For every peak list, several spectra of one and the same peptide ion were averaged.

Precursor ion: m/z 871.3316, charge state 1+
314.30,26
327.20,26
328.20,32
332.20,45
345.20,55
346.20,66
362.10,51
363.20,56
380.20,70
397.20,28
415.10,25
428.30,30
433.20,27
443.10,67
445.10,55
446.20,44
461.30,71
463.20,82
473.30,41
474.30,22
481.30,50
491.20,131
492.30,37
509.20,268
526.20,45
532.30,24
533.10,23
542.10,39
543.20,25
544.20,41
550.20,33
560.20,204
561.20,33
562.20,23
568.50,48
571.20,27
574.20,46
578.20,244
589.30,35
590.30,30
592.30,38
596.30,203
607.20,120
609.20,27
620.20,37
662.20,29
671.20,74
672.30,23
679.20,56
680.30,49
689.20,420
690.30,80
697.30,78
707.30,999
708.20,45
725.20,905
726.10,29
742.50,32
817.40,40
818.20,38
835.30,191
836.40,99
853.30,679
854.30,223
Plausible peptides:
- YTDESEQ (secure, 99%)
Calculated monoisotopic mass: 870.3243 Da
Taxon: Escherichia coli
Stretches of unproven order: Y1-T2, D3-E4
Fragment annotation:
- y5, 607.20
- b4, 509.20
- b5, 596.30
- b6, 725.20
- b4-H2O, 491.20
- b5-H2O, 578.20
- b6-H2O, 707.30
- prec-H2O, 853.30
- b4-H2O 13C, 492.30
- b6-H2O 13C, 708.20
- b6 13C, 726.10

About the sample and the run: Species of origin: Escherichia coli. Fragmentation technique: CID. MS2 resolution: low (0.5 m/z tolerance).